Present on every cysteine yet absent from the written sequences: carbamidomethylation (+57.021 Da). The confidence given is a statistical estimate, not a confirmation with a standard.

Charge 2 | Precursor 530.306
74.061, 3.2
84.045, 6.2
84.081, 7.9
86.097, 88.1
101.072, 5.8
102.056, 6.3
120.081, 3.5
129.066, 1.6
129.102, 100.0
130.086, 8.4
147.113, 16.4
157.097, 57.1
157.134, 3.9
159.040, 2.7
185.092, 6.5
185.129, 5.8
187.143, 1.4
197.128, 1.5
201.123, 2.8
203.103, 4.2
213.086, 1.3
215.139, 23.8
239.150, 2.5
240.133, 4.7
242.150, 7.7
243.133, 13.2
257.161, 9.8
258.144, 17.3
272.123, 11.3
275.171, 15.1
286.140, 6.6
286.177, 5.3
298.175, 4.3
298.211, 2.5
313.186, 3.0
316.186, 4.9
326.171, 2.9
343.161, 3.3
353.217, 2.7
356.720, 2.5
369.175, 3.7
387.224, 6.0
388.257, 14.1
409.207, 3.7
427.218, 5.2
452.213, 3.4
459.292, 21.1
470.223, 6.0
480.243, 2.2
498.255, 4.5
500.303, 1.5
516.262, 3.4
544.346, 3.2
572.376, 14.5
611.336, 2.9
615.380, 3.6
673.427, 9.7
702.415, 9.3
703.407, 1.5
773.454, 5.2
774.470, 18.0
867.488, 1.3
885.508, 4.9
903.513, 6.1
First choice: [Carbamyl]-LETTLALQK
Posterior probability: 0.99
Could also be: none
PTMs: carbamylation on the N-terminus | Elemental formula: C46H82N12O16 | Source protein: Spectrin beta chain, erythrocytic (SPTB, P11277) | Taxon: Homo sapiens | Observed mass: 1058.597 Da | Residues whose order the peaks leave open: none
Fragment assignments:
74.061, 3.2 "imm. T"
84.045, 6.2 "imm. E-18"
84.081, 7.9 "imm. K-17"
86.097, 88.1 "imm. L/I"
101.072, 5.8 "imm. Q"
102.056, 6.3 "imm. E"
120.081, 3.5 "?"
129.066, 1.6 "?"
129.102, 100.0 "a1"
130.086, 8.4 "y1-17"
147.113, 16.4 "y1"
157.097, 57.1 "b1"
157.134, 3.9 "internal-LA-28"
159.040, 2.7 "?"
185.092, 6.5 "internal-TT-18"
185.129, 5.8 "internal-LA"
187.143, 1.4 "internal-TL-28"
197.128, 1.5 "internal-TL-18"
201.123, 2.8 "?"
203.103, 4.2 "internal-TT"
213.086, 1.3 "?"
215.139, 23.8 "internal-TL"
239.150, 2.5 "?"
240.133, 4.7 "?"
242.150, 7.7 "internal-LQ"
243.133, 13.2 "?"
257.161, 9.8 "y2-18"
258.144, 17.3 "a2"
272.123, 11.3 "?"
275.171, 15.1 "y2"
286.140, 6.6 "b2"
286.177, 5.3 "internal-TLA"
298.175, 4.3 "internal-TTL-18"
298.211, 2.5 "internal-LAL"
313.186, 3.0 "internal-ALQ"
316.186, 4.9 "internal-TTL"
326.171, 2.9 "?"
343.161, 3.3 "?"
353.217, 2.7 "?"
356.720, 2.5 "?"
369.175, 3.7 "b3-18"
387.224, 6.0 "internal-TTLA"
388.257, 14.1 "y3"
409.207, 3.7 "?"
427.218, 5.2 "?"
452.213, 3.4 "?"
459.292, 21.1 "y4"
470.223, 6.0 "b4-18"
480.243, 2.2 "?"
498.255, 4.5 "?"
500.303, 1.5 "?"
516.262, 3.4 "?"
544.346, 3.2 "?"
572.376, 14.5 "y5"
611.336, 2.9 "?"
615.380, 3.6 "?"
673.427, 9.7 "y6"
702.415, 9.3 "?"
703.407, 1.5 "?"
773.454, 5.2 "?"
774.470, 18.0 "y7"
867.488, 1.3 "?"
885.508, 4.9 "y8-18"
903.513, 6.1 "y8"

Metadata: This one is from Homo sapiens. Experimental condition: material: lung tissue; clinical group: adjacent non-tumor lung; method: label-free LC-MS/MS, Q Exactive, basic reversed-phase fractionation; fraction: bRPLC fraction 04. Protease: trypsin. Precursors were fragmented using HCD.